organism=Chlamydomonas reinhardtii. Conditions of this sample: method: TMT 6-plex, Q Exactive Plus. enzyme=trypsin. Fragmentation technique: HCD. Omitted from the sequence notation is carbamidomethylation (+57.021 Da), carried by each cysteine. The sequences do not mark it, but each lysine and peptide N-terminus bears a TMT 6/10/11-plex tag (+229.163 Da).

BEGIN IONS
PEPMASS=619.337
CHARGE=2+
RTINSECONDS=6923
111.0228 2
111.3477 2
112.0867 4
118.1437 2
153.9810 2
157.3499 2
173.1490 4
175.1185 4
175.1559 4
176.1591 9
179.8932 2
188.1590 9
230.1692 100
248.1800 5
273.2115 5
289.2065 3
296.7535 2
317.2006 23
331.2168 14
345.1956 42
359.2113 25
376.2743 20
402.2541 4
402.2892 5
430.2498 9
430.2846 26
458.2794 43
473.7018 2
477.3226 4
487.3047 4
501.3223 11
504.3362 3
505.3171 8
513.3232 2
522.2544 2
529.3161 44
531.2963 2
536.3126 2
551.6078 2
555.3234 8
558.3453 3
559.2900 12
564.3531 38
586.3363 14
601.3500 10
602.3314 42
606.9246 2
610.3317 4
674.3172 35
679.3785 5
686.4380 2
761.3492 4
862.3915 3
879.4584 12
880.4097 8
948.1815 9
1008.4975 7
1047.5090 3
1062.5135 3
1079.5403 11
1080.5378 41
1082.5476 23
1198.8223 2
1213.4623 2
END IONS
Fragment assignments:
  376.2743 y(1)
  477.3226 y(2)
  564.3531 y(3)
  679.3785 y(4)
  879.4584 y(6)
  359.2113 b(1)
  430.2498 b(2)
  559.2900 b(3)
  674.3172 b(4)
  761.3492 b(5)
  862.3915 b(6)
  331.2168 a(1)
  402.2541 a(2)
  531.2963 a(3)
  610.3317 parent-H2O 2+
  230.1692 cleaved tag
Likeliest peptide: EAEDSTK [99%]
Elemental formula: C46[13C]8H90N10[15N]2O20
Cleavages seen: 6 of 6
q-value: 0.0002
Protein: Intraflagellar transport protein 81 (IFT81, Q68RJ5)
Position in protein: 601-607
Species: Chlamydomonas reinhardtii
Observed mass: 1236.659 Da
Stretches of unproven order: none